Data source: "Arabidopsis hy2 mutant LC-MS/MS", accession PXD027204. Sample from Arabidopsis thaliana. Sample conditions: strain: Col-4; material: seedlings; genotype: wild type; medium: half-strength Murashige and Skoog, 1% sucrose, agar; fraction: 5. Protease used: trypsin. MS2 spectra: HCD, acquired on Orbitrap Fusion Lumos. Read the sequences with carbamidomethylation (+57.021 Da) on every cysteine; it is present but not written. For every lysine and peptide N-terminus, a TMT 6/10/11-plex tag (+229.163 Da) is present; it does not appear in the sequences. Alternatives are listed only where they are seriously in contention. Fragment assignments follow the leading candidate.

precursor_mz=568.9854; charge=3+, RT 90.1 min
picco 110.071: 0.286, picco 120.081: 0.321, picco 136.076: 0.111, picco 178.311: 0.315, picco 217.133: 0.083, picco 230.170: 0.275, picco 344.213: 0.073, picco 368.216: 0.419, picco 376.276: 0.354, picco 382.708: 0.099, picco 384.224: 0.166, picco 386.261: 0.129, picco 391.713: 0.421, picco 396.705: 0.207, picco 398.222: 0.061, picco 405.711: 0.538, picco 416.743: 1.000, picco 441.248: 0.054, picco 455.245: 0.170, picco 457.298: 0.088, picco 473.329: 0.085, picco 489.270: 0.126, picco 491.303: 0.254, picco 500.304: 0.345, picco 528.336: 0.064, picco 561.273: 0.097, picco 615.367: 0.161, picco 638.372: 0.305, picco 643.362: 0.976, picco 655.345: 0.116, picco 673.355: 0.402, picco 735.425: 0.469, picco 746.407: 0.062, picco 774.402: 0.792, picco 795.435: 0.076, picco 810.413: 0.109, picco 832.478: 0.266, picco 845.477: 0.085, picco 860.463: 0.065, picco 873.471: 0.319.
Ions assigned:
* 376.276 = y1
* 491.303 = y2
* 638.372 = y3
* 735.425 = y4
* 368.216 = y4²⁺
* 832.478 = y5
* 416.743 = y5²⁺
* 344.213 = b1
* 457.298 = b2
* 528.336 = b3
* 643.362 = b4
* 774.402 = b5
* 873.471 = b6
* 615.367 = a4
* 746.407 = a5
* 845.477 = a6
* 441.248 = VPPF internal
* 120.081 = F immonium
* 230.170 = intact tag
Hits: {"NIAN[Deamidated]MVPPFDK": "99%"}
PTMs: deamidation on N4; Theoretical neutral mass: 1703.9322 Da; Explained intensity: 61%; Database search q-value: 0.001; Residues the ladder does not order: none